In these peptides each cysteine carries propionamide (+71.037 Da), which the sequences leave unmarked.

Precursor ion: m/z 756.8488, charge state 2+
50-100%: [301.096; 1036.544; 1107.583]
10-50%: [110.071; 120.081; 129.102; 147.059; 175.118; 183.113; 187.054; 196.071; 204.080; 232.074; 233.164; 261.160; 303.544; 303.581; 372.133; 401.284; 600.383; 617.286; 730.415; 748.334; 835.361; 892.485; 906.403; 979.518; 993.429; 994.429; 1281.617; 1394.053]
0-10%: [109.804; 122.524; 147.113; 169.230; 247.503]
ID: GCCAGSYEAQLLR
Chance of being right: 99%
Other possibilities: none
Backbone bonds with an ion: 8 of 12
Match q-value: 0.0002
Organism: Bos taurus
Order taken from the database: G1-C2, Y7-E8, A9-Q10
What each peak is: [(175.118, "y1+"), (204.080, "a2+"), (232.074, "b2+"), (401.284, "y3+"), (600.383, "y5+"), (748.334, "p-NH3++"), (892.485, "y7+"), (979.518, "y8+"), (1036.544, "y9+"), (1107.583, "y10+"), (1281.617, "y11+")]

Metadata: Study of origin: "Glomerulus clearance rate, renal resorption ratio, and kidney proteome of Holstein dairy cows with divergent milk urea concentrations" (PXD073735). Biological source: Bos taurus. Recorded for this sample: strain: German Holstein; material: kidney cortex and medulla; medium: total mixed ration, 15% crude protein. The protein sample was treated with trypsin for digestion. Note that the instrument was Q Exactive HF.